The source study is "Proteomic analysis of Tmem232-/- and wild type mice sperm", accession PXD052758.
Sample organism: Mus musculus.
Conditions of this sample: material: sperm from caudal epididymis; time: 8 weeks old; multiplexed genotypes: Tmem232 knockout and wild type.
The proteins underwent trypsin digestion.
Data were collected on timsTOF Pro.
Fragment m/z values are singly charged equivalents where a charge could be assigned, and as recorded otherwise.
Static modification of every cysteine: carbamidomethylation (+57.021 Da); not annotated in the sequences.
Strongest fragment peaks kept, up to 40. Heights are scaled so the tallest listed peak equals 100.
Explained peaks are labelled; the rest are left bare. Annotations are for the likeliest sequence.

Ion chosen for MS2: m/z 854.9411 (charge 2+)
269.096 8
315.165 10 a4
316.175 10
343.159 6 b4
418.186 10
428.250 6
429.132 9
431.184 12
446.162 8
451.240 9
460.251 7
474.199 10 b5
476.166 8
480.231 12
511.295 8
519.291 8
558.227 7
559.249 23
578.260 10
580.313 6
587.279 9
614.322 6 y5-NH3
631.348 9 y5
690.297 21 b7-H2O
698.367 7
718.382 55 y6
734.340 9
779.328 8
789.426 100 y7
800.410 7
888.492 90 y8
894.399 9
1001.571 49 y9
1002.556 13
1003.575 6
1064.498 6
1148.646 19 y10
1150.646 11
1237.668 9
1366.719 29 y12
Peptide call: GGDLMSFLVASQTVQR (0.99)
Modified residues: none
Chemical formula: C73H121N21O24S
Error: +3.7 ppm
Bonds covered: 8 of 15
From protein: Mitochondrial potassium channel ATP-binding subunit (Abcb8, Q9CXJ4)
Residues: 390-405
Measured neutral mass: 1707.868 Da